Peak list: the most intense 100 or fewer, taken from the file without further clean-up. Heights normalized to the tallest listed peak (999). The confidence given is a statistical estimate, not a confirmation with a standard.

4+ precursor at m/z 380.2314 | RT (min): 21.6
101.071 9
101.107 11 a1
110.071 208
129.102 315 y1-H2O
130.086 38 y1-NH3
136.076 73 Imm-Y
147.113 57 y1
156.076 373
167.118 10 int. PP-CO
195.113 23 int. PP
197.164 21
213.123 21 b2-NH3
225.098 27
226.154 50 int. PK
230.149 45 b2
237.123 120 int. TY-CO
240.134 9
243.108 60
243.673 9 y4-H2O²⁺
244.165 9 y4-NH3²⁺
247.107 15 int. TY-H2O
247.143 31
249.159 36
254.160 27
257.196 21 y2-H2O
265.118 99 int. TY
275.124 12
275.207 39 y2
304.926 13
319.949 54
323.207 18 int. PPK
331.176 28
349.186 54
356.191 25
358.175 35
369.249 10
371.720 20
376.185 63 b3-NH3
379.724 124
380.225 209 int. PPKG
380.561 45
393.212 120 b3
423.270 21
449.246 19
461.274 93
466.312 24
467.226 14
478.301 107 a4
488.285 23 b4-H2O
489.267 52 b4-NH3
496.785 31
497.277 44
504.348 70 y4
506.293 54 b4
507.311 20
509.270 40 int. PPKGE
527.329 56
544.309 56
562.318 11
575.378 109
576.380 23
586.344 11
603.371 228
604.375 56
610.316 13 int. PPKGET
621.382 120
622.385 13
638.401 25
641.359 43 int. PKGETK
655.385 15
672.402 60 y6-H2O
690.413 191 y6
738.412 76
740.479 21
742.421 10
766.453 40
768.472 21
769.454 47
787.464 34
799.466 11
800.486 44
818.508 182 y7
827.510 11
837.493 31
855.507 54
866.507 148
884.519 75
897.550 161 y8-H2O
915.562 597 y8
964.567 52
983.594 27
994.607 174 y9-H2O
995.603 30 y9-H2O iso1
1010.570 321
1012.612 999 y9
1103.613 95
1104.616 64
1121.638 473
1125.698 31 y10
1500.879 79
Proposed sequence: KTYIPPKGETKKK (prob. 0.99)
Formula: C70H120N18O19
Calculated monoisotopic mass: 1516.8977 Da
Share of listed intensity explained: 52%

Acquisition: Sample source (organism): Homo sapiens. Sample details: strain: Jurkat; material: cells; health: T-cell acute lymphoblastic leukemia; treatment: lysis with sodium deoxycholate; dose: 0.25% (w/v); extract: HLA class I immunoprecipitation (W6/32); fraction: pooled even fractions. A protease was not used on the sample before the peptides were measured. Which instrument? Orbitrap Fusion Lumos.